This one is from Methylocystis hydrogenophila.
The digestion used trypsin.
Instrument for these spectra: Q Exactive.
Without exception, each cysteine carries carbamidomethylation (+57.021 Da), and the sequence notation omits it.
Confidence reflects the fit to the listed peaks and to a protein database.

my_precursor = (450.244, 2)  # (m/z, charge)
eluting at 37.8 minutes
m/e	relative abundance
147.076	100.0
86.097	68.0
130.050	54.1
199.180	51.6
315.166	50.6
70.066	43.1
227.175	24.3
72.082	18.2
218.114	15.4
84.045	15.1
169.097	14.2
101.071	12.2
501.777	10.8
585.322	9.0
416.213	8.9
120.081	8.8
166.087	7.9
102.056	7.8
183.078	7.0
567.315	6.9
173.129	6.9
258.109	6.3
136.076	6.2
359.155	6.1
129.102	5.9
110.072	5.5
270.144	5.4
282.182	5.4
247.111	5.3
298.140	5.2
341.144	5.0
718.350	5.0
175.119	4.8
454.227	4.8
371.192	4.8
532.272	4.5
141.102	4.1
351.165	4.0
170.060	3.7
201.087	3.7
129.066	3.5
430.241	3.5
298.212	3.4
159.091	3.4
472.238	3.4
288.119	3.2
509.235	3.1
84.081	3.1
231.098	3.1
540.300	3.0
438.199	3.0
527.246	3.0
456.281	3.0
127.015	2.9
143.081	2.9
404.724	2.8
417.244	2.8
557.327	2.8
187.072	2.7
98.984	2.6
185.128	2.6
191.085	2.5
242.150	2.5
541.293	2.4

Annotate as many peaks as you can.
y1: 147.076
y2: 218.114
y3: 315.166
y4: 416.213
b2: 227.175
b3: 298.212
b6: 585.322
y1-H2O: 129.066
y1-NH3: 130.050
y2-NH3: 201.087
y3-NH3: 298.140
y5-H2O: 527.246
b6-H2O: 567.315
a2: 199.180
a6: 557.327
int(PA-CO): 141.102
int(PA): 169.097
int(LA): 185.128
int(GE): 187.072
int(ET): 231.098
int(LAG): 242.150
int(AGE): 258.109
int(TPA): 270.144
int(GET): 288.119
int(AGET): 359.155
int(LAGE): 371.192
imm P: 70.066
imm E-H2O: 84.045
imm L/I: 86.097
imm Q: 101.071
imm E: 102.056

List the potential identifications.
LLAGETPAQ [0.99]

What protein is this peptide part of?
Large ribosomal subunit protein uL15 (rplO, A0A3G8M8G3, Methylocystis rosea), residues 150 to 158.

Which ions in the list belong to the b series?
b2, b3 and b6.

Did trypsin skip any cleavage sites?
No missed cleavages.